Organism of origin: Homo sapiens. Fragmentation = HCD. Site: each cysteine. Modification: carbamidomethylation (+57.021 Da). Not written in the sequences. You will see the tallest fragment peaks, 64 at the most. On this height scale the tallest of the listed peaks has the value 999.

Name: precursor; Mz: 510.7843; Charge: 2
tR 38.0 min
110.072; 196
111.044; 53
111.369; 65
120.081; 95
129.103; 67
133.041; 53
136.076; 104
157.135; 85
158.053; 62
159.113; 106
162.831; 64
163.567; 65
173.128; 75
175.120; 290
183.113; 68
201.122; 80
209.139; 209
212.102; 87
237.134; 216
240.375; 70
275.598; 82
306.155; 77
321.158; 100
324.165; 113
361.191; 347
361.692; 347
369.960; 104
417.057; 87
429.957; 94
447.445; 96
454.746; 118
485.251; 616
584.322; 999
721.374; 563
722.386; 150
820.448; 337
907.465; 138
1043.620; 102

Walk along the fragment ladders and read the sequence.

With a charge of 2+, the precursor at m/z 510.7843 amounts to 1019.554 Da as a neutral molecule.

y series, read from the C-terminus, beginning at water plus a proton (19.018):
y1 175.120: +156.102 = R
y3 485.251: +310.131 = a mass that would fit F + Y
y4 584.322: +99.071 = V
y5 721.374: +137.052 = H
y6 820.448: +99.074 = V
y7 907.465: +87.017 = S
End of the y ladder to MH+: 113.10 = L/I

Sequence with mass gaps: LSVHV<gap 310.131>R. I and L are not distinguished.

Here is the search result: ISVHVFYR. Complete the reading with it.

FY accounts for the 310.131 gap (calc. 310.132).
Calculated mass 1019.555 Da; observed 1019.554 Da.

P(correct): 99%
Labelled peaks: 110.07 (immonium H), 120.08 (immonium F), 136.08 (immonium Y), 173.13 (a2), 175.12 (y1), 183.11 (b2-H2O), 201.12 (b2), 209.14 (internal VH-CO), 237.13 (internal VH), 306.16 (internal SVH-H2O), 321.16 (y2-NH3), 324.17 (internal SVH), 361.19 (y5++), 485.25 (y3), 584.32 (y4), 721.37 (y5), 820.45 (y6), 907.47 (y7)